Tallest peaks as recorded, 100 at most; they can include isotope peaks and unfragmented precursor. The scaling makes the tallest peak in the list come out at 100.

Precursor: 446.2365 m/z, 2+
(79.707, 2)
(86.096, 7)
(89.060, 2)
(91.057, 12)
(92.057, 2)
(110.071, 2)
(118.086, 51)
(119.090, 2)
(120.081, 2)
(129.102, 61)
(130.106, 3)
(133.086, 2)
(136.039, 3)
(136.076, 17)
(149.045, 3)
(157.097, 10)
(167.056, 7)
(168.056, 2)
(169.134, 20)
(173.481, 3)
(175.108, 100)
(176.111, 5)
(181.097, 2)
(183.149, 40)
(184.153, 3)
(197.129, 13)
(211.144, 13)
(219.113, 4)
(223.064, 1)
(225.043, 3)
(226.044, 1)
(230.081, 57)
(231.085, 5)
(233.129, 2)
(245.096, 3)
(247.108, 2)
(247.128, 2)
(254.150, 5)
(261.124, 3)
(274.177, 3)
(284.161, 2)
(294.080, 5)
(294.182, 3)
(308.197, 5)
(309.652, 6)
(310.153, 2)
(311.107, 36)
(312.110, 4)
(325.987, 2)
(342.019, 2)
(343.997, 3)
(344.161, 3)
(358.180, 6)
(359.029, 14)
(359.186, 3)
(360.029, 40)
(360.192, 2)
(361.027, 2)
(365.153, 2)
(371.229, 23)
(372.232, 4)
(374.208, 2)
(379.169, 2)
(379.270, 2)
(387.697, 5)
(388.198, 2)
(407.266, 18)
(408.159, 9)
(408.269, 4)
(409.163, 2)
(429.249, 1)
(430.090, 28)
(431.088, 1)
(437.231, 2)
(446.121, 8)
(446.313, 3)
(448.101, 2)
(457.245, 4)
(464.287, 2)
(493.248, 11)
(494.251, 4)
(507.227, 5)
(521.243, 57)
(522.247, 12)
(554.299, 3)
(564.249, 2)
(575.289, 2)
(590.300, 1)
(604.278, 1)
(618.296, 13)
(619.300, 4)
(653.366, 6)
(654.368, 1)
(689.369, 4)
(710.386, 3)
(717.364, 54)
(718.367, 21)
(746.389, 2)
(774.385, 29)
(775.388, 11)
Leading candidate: YM[+15.9949]PIPVGV
Match confidence: near certain
Elemental formula: C42H66N8O11S
Mass error: +1.4 ppm
Backbone bonds with an ion: 6 of 7
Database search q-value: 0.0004
Protein: 3-hydroxy-3-methylglutaryl-coenzyme A reductase (HMGCR, P04035)
Position in protein: 533-540
Species: Homo sapiens
Neutral mass: 890.458 Da
Residues whose order the peaks leave open: Y1-M2
Fragment assignments: 118.086 y1; 175.108 y2; 274.177 y3; 371.229 y4; 311.107 b2; 408.159 b3; 521.243 b4; 618.296 b5; 717.364 b6; 774.385 b7; 157.097 y2-H2O; 247.108 b2-CH4SO; 344.161 b3-CH4SO; 457.245 b4-CH4SO; 554.299 b5-CH4SO; 653.366 b6-CH4SO; 710.386 b7-CH4SO; 493.248 a4; 590.300 a5; 689.369 a6; 746.389 a7; 437.231 precursor-H2O 2+; 169.134 PV-CO internal; 183.149 PI-CO internal; 197.129 PV internal; 211.144 PI internal; 245.096 M[+15.9949]P internal; 254.150 PVG internal; 308.197 PIP internal; 358.180 M[+15.9949]PI internal; 407.266 PIPV internal; 464.287 PIPVG internal; 86.096 Imm-L/I; 136.076 Imm-Y; 119.090 y1 M+1; 176.111 y2 M+1; 184.153 PI-CO internal M+1; 312.110 b2 M+1; 359.186 M[+15.9949]PI internal M+1; 372.232 y4 M+1; 408.269 PIPV internal M+1; 409.163 b3 M+1; 494.251 a4 M+1; 522.247 b4 M+1; 619.300 b5 M+1; 654.368 b6-CH4SO M+1; 718.367 b6 M+1; 775.388 b7 M+1

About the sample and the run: The sample comes from Homo sapiens. Conditions of this sample: run type: fraction series; strain: SK-N-MC expressing HLA-A*02:01; material: cells; health: Ewing sarcoma; treatment: interferon gamma; dose: 100 IU/mL; time: 24 h; extract: HLA class I peptides (bb7.2 immunoprecipitation); fraction: 4. No protease digestion was performed before the peptides were measured. Precursors were fragmented using HCD; instrument: Orbitrap Fusion.